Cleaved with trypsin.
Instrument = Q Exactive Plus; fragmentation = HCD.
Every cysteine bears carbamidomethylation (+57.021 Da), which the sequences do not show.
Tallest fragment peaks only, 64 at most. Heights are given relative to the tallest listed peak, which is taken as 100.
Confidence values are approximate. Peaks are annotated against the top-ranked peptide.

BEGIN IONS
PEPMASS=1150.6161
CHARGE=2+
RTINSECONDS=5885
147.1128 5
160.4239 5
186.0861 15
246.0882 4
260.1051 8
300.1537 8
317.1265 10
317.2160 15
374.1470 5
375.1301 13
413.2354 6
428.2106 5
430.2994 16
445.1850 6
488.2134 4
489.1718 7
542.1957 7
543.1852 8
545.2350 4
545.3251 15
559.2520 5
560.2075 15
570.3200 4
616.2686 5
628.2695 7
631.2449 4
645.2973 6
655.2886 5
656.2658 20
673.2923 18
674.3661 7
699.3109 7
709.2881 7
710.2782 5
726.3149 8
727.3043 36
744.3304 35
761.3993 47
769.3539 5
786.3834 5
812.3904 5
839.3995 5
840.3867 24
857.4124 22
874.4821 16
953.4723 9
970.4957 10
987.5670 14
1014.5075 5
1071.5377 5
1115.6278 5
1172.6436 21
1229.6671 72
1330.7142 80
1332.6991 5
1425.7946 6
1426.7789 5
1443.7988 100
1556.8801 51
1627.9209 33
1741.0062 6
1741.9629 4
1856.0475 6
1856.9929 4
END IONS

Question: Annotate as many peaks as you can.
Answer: {"147.1128": "y1+", "317.2160": "y3+", "430.2994": "y4+", "545.3251": "y5+", "674.3661": "y6+", "761.3993": "y7+", "874.4821": "y8+", "987.5670": "y9+", "1115.6278": "y10+", "1172.6436": "y11+", "1229.6671": "y12+", "1330.7142": "y13+", "1443.7988": "y14+", "1556.8801": "y15+", "1627.9209": "y16+", "1741.0062": "y17+", "186.0861": "b2+", "317.1265": "b3+", "445.1850": "b4+", "560.2075": "b5+", "673.2923": "b6+", "744.3304": "b7+", "857.4124": "b8+", "970.4957": "b9+", "1071.5377": "b10+", "1425.7946": "y14-H2O+", "1426.7789": "y14-NH3+", "542.1957": "b5-H2O+", "543.1852": "b5-NH3+", "655.2886": "b6-H2O+", "656.2658": "b6-NH3+", "726.3149": "b7-H2O+", "727.3043": "b7-NH3+", "839.3995": "b8-H2O+", "840.3867": "b8-NH3+", "953.4723": "b9-NH3+", "645.2973": "a6+", "246.0882": "int. NM", "260.1051": "int. MQ", "300.1537": "int. DLA", "374.1470": "int. NMQ", "375.1301": "int. MQD", "413.2354": "int. DLAI", "428.2106": "int. QDLA", "488.2134": "int. MQDL", "489.1718": "int. NMQD"}

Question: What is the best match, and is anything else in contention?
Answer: ANMQDLAILTGGQLISEDLGLK [0.99]

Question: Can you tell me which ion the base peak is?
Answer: m/z: 1443.7988 | Ion: y14+ | Description: the last 14 residues (LTGGQLISEDLGLK), charge 1+

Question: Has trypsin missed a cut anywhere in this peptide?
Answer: No missed sites.

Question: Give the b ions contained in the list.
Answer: b2, b3, b4, b5, b6, b7, b8, b9 and b10.

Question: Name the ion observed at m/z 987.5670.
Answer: m/z 987.5670: y9+, the last 9 residues (LISEDLGLK), charge 1+.